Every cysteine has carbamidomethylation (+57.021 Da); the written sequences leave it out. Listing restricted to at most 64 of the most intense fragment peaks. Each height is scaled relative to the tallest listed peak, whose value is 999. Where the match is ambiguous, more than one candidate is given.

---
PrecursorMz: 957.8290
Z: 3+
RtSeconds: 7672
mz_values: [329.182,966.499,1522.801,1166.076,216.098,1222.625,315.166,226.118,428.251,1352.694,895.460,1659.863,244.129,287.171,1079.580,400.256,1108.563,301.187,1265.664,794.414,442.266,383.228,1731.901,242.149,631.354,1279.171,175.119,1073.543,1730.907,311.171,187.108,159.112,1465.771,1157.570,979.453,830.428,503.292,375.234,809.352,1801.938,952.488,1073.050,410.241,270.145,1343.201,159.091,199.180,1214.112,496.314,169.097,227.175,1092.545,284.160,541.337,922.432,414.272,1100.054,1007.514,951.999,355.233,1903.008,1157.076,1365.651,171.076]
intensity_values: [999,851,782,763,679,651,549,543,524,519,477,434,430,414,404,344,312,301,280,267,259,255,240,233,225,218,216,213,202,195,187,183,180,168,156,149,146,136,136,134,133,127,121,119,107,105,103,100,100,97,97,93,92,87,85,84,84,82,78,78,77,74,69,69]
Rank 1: VSGALIDANQTAAHGLSWLATYQQSLR
Match confidence: weak
Other contenders: VSGALLDANQTAAHGLSWLATYQQSLR, weak
Measured neutral mass: 2870.465 Da
Assignments, assuming the first: 175.119: y1+; 375.234: y3+; 503.292: y4+; 631.354: y5+; 794.414: y6+; 895.460: y7+; 966.499: y8+; 1079.580: y9+; 1265.664: y10+; 1352.694: y11+; 1465.771: y12+; 1522.801: y13+; 1659.863: y14+; 830.428: y14++; 1730.907: y15+; 1801.938: y16+; 1903.008: y17+; 951.999: y17++; 1073.050: y19++; 1108.563: y20++; 1166.076: y21++; 1222.625: y22++; 1279.171: y23++; 1343.201: y25++; 187.108: b2+; 244.129: b3+; 315.166: b4+; 428.251: b5+; 541.337: b6+; 1007.514: y18-NH3++; 1100.054: y20-NH3++; 1157.076: y21-H2O++; 1157.570: y21-NH3++; 1214.112: y22-NH3++; 169.097: b2-H2O+; 226.118: b3-H2O+; 410.241: b5-H2O+; 952.488: b10-NH3+; 159.112: a2+; 287.171: a4+; 400.256: a5+; 199.180: internal-LI-CO; 216.098: internal-QS; 227.175: internal-LI; 242.149: internal-GAL; 311.171: internal-QSL-H2O; 329.182: internal-QSL; 355.233: internal-GALI; 159.091: immonium W; 1073.543: y19++ isotope; 1731.901: y15+ isotope

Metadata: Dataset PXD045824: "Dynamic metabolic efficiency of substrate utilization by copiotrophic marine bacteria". Species listed for the study: Alteromonas macleodii and Ruegeria pomeroyi DSS-3. Sample details: strain: DSS-3; material: cells; medium: acetate. Digested with trypsin. Note that the instrument was Orbitrap Fusion.